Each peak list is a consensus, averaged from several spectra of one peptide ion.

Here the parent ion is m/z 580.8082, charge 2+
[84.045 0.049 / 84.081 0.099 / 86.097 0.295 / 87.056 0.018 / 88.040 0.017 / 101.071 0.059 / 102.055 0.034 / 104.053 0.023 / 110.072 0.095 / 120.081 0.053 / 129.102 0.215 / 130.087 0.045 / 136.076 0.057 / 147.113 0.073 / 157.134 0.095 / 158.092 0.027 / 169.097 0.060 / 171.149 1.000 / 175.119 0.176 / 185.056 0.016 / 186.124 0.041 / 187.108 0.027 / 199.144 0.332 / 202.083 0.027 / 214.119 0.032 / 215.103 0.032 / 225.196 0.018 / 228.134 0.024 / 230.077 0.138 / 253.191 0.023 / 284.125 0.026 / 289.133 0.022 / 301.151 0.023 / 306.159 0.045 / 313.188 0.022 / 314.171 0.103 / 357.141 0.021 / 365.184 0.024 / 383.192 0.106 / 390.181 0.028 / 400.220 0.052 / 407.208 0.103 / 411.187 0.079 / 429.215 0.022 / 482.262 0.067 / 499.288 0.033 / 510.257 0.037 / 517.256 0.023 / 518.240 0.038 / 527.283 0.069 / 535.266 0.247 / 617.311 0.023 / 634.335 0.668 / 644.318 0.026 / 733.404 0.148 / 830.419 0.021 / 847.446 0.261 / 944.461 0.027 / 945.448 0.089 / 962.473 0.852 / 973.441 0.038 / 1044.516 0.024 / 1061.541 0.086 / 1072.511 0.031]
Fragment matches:
84.045: Imm-Q-NH3
87.056: Imm-N
88.040: Imm-D
101.071: Imm-Q
104.053: Imm-M
158.092: y1-NH3
171.149: a2
175.119: y1
186.124: internal-NV-CO
187.108: internal-VD-CO
199.144: b2
202.083: internal-DN-CO
214.119: internal-NV
215.103: internal-VD
228.134: internal-VQ
230.077: internal-DN
289.133: y2-NH3
306.159: y2
313.188: internal-NVV
314.171: b3
390.181: y3-NH3
407.208: y3
411.187: b4-NH3
499.288: a5
510.257: b5-NH3
517.256: y4-H2O
518.240: y4-NH3
527.283: b5
535.266: y4
617.311: y5-NH3
634.335: y5
733.404: y6
830.419: y7-NH3
847.446: y7
944.461: y8-H2O
945.448: y8-NH3
962.473: y8
1044.516: y9-NH3
1061.541: y9
Top hit: VVDNVVQTMR
Certainty: 0.99
Modified residues: none
Chemical formula: C48H85N15O16S
Intensity explained: 76%
Protein: Methyl-accepting chemotaxis protein I (tsr, P02942)
Residues: 343-352
Taxon: Escherichia coli

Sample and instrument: Taxonomy: Escherichia coli. Tandem mass spectra were obtained by HCD.